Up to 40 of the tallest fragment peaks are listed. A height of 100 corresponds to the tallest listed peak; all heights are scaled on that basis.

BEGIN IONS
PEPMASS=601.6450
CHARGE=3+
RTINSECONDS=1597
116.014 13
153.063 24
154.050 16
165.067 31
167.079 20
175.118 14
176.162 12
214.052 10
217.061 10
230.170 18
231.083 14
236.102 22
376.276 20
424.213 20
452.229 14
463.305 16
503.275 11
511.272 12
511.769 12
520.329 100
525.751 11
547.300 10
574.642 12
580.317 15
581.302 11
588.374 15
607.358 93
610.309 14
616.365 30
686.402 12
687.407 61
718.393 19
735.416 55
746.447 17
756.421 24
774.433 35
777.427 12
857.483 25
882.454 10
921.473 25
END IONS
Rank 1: [TMT6plex]-LC[Carbamidomethyl]IASM[Oxidation]M[Oxidation]QSGSK[TMT6plex] 99%
Mods: a TMT 6/10/11-plex tag on the N-terminus, carbamidomethylation on C2, oxidation on M6, oxidation on M7 and a TMT 6/10/11-plex tag on K12 | Molecular formula: C68[13C]8H133N17[15N]2O24S3 | Precursor mass error: -0.6 ppm | Explained intensity: 58% | Backbone bonds with an ion: 10 of 11
Assignments:
ion	m/z
y(1) +K[TMT6plex]	376.276
y(2) +S	463.305
y(3) +G	520.329
y(4) +S	607.358
y(5) +Q	735.416
y(6) +M[Oxidation]	882.454
b(2) +[TMT6plex]-LC[Carbamidomethyl]	503.275
b(3) +I	616.365
b(4) +A	687.407
b(5) +S	774.433
b(6) +M[Oxidation]	921.473
y(5)-NH3	718.393
b(5)-H2O	756.421
a(3)	588.374
cleaved tag	230.170

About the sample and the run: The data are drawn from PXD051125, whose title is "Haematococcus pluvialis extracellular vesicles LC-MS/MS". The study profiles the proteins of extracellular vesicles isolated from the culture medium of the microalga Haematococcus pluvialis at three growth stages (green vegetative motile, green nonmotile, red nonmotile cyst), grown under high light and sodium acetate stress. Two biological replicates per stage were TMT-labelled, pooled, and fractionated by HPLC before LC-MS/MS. Sample conditions: organism: Haematococcus pluvialis; material: extracellular vesicles from culture medium; treatment: high light (350 µmol/m2/s) and sodium acetate (45 mM) stress; extract: exosome protein extraction kit, tryptic peptides; method: TMT labelling, HPLC fractionation, LC-MS/MS. Digestion was done with trypsin.